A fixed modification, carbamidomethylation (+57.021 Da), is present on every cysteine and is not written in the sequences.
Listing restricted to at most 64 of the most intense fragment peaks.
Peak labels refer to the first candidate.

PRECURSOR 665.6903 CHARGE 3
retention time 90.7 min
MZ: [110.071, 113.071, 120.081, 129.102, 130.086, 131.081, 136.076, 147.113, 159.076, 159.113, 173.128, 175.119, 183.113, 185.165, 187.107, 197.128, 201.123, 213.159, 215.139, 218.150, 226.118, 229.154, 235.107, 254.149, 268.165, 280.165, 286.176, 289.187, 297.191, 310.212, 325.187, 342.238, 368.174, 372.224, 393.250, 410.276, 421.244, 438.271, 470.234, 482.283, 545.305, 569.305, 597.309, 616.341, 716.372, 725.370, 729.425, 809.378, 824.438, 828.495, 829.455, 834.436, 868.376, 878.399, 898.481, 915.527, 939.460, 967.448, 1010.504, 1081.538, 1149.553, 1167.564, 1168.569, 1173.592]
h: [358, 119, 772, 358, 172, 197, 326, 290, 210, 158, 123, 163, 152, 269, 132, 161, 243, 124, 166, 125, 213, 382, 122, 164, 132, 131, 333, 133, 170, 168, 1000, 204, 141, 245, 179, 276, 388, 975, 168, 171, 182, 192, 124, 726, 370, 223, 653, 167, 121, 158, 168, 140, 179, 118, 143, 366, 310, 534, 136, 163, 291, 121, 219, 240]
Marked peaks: 147.113 (y1); 218.150 (y2); 289.187 (y3); 545.305 (y5); 616.341 (y6); 729.425 (y7); 828.495 (y8); 915.527 (y9); 159.076 (b2); 868.376 (b9); 967.448 (b10); 1167.564 (b12); 129.102 (y1-H2O); 130.086 (y1-NH3); 201.123 (y2-NH3); 254.149 (b3-H2O); 1149.553 (b12-H2O); 131.081 (a2); 110.071 (imm(H))
Suggested sequence: GTLSDEHAGVISVLAQQAAK
Chance of being right: 99%
Close rivals: nothing close
Mods: none | Calculated monoisotopic mass: 1994.0433 Da | Bonds covered: 11 of 19 | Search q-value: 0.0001 | Protein match: Ragulator complex protein LAMTOR5 (LAMTOR5, Q3SZ68) | Residues: 35-54 | Observed mass: 1994.049 Da | Order not fixed by the main ion series: G1-T2, L3-G9

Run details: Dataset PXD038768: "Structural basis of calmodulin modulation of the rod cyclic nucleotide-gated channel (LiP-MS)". The biological source of the sample is Bos taurus. Rod outer segments in LiP buffer, calmodulin titration, 5 min proteinase K or water, boiled, deoxycholate, TCEP/iodoacetamide, trypsin/Lys-C, C18 cleanup; Easy-nLC 1200 C18 120 min gradient, Orbitrap Exploris 480, 41-window DIA; pooled DDA for library. Conditions of this sample: material: rod outer segment membranes. The enzyme used for digestion was trypsin. The mass spectrometer used was Orbitrap Exploris 480, with HCD as the fragmentation method.